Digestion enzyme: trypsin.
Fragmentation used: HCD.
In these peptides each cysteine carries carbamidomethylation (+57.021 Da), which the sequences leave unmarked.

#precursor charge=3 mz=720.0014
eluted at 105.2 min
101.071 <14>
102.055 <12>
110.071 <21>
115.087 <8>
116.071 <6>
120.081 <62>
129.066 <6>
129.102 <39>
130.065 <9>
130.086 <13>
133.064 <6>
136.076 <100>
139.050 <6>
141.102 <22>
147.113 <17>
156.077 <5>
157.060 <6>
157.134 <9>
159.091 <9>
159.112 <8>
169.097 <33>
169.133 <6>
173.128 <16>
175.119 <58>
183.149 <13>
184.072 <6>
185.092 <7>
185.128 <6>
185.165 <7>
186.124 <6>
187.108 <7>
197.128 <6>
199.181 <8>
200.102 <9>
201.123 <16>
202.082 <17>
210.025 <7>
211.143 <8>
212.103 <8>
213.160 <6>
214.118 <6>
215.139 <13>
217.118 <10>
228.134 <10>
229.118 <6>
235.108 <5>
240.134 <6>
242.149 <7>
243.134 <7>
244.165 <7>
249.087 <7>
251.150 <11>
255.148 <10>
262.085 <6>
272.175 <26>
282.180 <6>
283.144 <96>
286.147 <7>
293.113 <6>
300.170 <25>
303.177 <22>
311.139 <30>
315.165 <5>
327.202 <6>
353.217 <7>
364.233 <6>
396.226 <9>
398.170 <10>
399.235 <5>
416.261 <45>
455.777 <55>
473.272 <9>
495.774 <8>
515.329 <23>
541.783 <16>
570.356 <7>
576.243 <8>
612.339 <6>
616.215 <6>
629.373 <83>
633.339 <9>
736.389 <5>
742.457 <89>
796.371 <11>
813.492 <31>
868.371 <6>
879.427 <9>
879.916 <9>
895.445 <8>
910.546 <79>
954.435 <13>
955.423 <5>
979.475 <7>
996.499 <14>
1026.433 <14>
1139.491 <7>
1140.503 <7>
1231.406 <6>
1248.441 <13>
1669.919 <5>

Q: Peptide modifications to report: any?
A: Yes. Mods: oxidation on M7.

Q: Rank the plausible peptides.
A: {"YFSSENM(ox)DGSNPALNVLQR": "99%"}

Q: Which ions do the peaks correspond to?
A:
- immonium Y, 136.08
- a2, 283.14
- y6, 742.46
- y5, 629.37
- y8, 910.55
- immonium F, 120.08
- y1, 175.12
- y8(2+), 455.78
- y3, 416.26
- internal PA, 169.10
- y7, 813.49
- b2, 311.14
- y4, 515.33
- internal PA-CO, 141.10
- y2, 303.18
- internal SN, 202.08
- immonium Q, 101.07
- b11, 1248.44
- immonium E, 102.06
- b3, 398.17
- internal LN, 228.13
- y12-H2O(2+), 633.34
- internal NPAL, 396.23
- internal AL-CO, 157.13
- internal NP, 212.10
- internal LQ, 242.15
- y2-NH3, 286.15
- internal VL-CO, 185.17
- internal PAL, 282.18
- internal NV-CO, 186.12
- internal SN-H2O, 184.07
- internal VL, 213.16
- internal AL, 185.13
- internal LNV, 327.20
- internal NV, 214.12
- internal NM(ox), 262.09
- y3-NH3, 399.24
- internal FS, 235.11

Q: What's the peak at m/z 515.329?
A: m/z 515.329 represents y4, namely the last 4 residues (VLQR), charge 1+.

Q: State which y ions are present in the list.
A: y1, y2, y3, y4, y5, y6, y7 and y8.